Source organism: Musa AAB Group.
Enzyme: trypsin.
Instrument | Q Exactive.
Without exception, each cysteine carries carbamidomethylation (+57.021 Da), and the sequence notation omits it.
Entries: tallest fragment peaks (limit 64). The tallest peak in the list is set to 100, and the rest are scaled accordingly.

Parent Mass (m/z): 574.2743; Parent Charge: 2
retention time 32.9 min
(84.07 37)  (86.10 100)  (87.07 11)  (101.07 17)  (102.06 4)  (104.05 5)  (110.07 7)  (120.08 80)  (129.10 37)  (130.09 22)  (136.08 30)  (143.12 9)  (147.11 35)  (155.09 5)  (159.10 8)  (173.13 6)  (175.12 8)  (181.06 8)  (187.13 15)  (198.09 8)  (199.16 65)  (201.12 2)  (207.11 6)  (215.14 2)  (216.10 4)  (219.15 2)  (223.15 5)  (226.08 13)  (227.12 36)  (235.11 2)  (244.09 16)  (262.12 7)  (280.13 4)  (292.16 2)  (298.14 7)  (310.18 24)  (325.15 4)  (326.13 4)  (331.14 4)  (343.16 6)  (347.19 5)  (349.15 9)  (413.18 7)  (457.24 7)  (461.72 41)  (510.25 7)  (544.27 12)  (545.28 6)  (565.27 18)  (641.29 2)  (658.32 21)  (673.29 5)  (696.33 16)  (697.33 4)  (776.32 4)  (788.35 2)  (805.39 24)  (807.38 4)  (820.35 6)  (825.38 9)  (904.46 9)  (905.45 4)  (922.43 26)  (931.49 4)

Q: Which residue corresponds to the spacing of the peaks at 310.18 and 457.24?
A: The peaks are 147.06 apart, matching phenylalanine (F) with residue mass 147.07.

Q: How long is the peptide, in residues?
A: The peptide has 9 residues.

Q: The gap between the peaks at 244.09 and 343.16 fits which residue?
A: The gap comes to 99.07. The residue that fits is valine (V), residue mass 99.07.

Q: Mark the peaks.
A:
101.07  a1
120.08  imm. F
130.09  y1-NH3
136.08  imm. Y
147.11  y1
216.10  a2
226.08  b2-H2O
244.09  b2
292.16  y2-H2O
310.18  y2
325.15  b3-H2O
326.13  b3-NH3
331.14  int FNS-H2O
343.16  b3
349.15  int FNS
457.24  y3
510.25  y8(2+)
544.27  y4
565.27  precursor-H2O(2+)
641.29  y5-NH3
658.32  y5
673.29  b6-H2O
788.35  y6-NH3
805.39  y6
820.35  b7-H2O
904.46  y7

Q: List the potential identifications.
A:
1. QDVFNSFYK, probability 0.99